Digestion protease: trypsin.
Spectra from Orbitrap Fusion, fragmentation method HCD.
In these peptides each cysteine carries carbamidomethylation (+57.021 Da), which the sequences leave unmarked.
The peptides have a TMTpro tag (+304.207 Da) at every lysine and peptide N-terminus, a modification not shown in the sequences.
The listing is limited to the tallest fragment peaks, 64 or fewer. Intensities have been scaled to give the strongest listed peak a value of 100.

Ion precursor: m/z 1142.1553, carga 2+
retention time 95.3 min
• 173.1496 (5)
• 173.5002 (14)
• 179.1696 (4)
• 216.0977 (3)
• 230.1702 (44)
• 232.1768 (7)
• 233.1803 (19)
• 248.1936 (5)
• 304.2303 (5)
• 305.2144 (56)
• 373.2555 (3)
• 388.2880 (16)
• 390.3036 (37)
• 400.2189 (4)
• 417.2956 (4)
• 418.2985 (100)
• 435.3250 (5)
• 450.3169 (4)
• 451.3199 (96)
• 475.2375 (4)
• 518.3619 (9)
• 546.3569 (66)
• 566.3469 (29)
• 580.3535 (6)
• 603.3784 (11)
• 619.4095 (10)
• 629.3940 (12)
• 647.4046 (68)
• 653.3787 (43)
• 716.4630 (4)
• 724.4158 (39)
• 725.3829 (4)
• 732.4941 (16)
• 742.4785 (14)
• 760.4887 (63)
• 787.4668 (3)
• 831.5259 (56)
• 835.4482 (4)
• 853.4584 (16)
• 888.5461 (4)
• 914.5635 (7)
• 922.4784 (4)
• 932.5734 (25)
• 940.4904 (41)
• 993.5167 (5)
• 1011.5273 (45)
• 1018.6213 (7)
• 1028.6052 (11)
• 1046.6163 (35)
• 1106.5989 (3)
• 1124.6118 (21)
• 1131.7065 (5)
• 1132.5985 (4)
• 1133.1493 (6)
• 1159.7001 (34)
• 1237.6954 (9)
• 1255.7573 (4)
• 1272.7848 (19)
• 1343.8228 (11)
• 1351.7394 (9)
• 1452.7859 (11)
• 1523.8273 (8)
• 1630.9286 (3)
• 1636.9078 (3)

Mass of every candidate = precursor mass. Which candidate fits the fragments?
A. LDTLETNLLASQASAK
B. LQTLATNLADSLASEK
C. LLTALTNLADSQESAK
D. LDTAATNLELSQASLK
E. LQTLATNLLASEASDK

It's E: LQTLATNLLASEASDK.

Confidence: confident
Fragment annotation: 451.3199 (y1), 566.3469 (y2), 653.3787 (y3), 724.4158 (y4), 853.4584 (y5), 940.4904 (y6), 1011.5273 (y7), 1124.6118 (y8), 1237.6954 (y9), 1351.7394 (y10), 1452.7859 (y11), 1523.8273 (y12), 1636.9078 (y13), 418.2985 (b1), 546.3569 (b2), 647.4046 (b3), 760.4887 (b4), 831.5259 (b5), 932.5734 (b6), 1046.6163 (b7), 1159.7001 (b8), 1272.7848 (b9), 1343.8228 (b10), 1630.9286 (b13), 835.4482 (y5-H2O), 922.4784 (y6-H2O), 993.5167 (y7-H2O), 1106.5989 (y8-H2O), 629.3940 (b3-H2O), 742.4785 (b4-H2O), 914.5635 (b6-H2O), 1028.6052 (b7-H2O), 1255.7573 (b9-NH3), 390.3036 (a1), 518.3619 (a2), 619.4095 (a3), 732.4941 (a4), 1018.6213 (a7), 1131.7065 (a8), 1133.1493 (p-H2O²⁺), 216.0977 (internal TN), 400.2189 (internal LATN), 305.2144 (tag ion)